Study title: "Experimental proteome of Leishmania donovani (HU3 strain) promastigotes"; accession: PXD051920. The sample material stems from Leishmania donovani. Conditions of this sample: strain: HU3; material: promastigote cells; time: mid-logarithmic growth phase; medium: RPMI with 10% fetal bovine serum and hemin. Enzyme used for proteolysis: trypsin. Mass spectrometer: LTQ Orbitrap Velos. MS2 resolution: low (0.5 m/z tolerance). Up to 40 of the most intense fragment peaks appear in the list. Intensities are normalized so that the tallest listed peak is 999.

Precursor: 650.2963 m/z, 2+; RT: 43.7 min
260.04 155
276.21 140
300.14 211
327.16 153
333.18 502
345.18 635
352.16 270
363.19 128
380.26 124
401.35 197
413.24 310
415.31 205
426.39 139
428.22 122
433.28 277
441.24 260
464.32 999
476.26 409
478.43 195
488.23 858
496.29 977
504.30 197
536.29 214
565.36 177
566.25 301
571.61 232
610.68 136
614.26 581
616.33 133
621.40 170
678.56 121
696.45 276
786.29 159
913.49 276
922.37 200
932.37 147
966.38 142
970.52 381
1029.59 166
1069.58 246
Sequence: GNGTGGC[Carbamidomethyl]SIYGTR
Estimated confidence: 99%
Molecular formula: C51H82N18O20S; Monoisotopic mass: 1298.5673 Da; Precursor error: +8.2 ppm; Bonds covered: 7 of 12; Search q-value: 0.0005; Species: Leishmania donovani; Measured neutral mass: 1298.578 Da
Assignments:
260.04 155 none
276.21 140 y2+
300.14 211 none
327.16 153 none
333.18 502 y3+
345.18 635 none
352.16 270 none
363.19 128 none
380.26 124 none
401.35 197 none
413.24 310 none
415.31 205 none
426.39 139 none
428.22 122 none
433.28 277 none
441.24 260 none
464.32 999 none
476.26 409 none
478.43 195 none
488.23 858 none
496.29 977 y4+
504.30 197 none
536.29 214 y10++
565.36 177 none
566.25 301 none
571.61 232 none
610.68 136 none
614.26 581 none
616.33 133 none
621.40 170 none
678.56 121 none
696.45 276 y6+
786.29 159 b9-H2O+
913.49 276 y8+
922.37 200 none
932.37 147 none
966.38 142 none
970.52 381 y9+
1029.59 166 none
1069.58 246 none